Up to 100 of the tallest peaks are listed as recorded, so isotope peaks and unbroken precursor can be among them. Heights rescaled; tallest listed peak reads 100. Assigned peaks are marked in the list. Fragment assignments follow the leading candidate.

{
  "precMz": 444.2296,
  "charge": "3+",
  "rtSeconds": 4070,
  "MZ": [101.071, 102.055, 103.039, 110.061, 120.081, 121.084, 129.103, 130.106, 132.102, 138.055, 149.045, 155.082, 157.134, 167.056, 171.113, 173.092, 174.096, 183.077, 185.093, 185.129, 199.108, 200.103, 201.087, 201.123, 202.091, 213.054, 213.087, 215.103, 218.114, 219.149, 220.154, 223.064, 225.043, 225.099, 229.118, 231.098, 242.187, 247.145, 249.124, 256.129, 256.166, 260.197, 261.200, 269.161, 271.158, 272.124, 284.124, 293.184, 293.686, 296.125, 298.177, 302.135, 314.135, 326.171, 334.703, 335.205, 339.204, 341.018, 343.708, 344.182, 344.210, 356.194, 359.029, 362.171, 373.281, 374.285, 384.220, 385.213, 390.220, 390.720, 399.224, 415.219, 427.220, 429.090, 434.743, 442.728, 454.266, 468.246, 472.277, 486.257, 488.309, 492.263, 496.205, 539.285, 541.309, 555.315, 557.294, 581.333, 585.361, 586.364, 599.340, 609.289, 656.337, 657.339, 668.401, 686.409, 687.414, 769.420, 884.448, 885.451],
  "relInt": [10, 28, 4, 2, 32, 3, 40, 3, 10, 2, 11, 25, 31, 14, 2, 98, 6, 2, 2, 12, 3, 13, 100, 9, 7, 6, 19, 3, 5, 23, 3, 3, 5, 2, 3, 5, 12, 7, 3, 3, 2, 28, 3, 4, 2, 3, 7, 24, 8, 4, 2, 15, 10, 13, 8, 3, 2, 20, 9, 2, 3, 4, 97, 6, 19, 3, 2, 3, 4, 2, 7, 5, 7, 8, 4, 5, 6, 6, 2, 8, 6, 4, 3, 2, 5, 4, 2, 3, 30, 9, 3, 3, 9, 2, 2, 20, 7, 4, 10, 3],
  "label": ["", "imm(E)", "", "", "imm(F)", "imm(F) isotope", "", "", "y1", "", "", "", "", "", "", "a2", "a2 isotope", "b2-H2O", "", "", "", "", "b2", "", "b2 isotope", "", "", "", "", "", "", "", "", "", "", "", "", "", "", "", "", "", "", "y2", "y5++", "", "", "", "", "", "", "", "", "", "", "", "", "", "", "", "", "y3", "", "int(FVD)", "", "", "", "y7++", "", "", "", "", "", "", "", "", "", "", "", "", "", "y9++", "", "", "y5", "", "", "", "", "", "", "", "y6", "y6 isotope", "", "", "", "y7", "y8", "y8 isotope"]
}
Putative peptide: AEFVDIDGKSHL - near certain, 99%
Modifications: none; Molecular formula: C59H91N15O20; Mass error: +7.9 ppm; Share of listed intensity explained: 32%; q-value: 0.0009; Taxon: Homo sapiens; Measured neutral mass: 1329.667 Da; Stretches of unproven order: A1-E2, G8-K9

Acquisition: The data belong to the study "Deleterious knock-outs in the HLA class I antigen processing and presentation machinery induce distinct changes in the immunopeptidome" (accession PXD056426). Organism(s): Homo sapiens. Sample details: strain: HAP1; material: cultured cells; extract: HLA class I immunopeptides (W6/32 immunoprecipitation). Digestion protocol: none (no protease). The fragmentation method was HCD, and the measurements were made on Q Exactive HF.